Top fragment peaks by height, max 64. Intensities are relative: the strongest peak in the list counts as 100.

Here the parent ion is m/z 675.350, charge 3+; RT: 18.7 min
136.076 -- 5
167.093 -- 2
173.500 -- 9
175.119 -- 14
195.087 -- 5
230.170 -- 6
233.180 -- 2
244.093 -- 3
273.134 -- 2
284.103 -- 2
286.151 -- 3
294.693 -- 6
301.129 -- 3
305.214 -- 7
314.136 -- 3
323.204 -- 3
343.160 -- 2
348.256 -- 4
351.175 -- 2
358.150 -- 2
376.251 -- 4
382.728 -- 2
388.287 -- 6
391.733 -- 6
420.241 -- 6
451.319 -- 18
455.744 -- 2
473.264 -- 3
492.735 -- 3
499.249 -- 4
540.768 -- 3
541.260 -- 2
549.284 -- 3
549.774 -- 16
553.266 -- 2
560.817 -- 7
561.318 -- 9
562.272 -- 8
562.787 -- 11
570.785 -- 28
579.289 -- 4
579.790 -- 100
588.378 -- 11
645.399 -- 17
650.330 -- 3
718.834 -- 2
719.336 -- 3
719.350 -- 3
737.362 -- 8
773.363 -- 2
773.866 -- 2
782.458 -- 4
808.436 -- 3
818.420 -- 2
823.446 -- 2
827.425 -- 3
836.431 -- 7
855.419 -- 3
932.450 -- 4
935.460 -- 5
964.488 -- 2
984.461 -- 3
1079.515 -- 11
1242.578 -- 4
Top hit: [TMTpro]-DETSVQDYHGHK[TMTpro] (confidence 99%)
PTMs: a TMTpro tag on the N-terminus and a TMTpro tag on K12
Chemical formula: C75[13C]14H136N20[15N]4O29
Calculated monoisotopic mass: 2023.0256 Da
Explained intensity: 32%
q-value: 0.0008
From protein: Prolyl endopeptidase (Prep, O70196)
Protein positions: 12-23
Residues whose order the peaks leave open: none
Interpreted peaks:
mz,ion
451.319,y1
588.378,y2
294.693,y2^2+
645.399,y3
323.204,y3^2+
782.458,y4
391.733,y4^2+
473.264,y5^2+
420.241,b1
549.284,b2
650.330,b3
737.362,b4
836.431,b5
964.488,b6
1079.515,b7
1242.578,b8
718.834,b10^2+
719.350,b4-H2O
818.420,b5-H2O
808.436,a5
343.160,internal VQD
358.150,internal YHG
136.076,immonium Y
305.214,cleaved tag
719.336,b10^2+ isotope

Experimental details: Sample source (organism): Rattus norvegicus. Experimental condition: material: whole brain. Cleavage enzyme: trypsin. The instrument in this experiment was Orbitrap Fusion; ions were fragmented by HCD.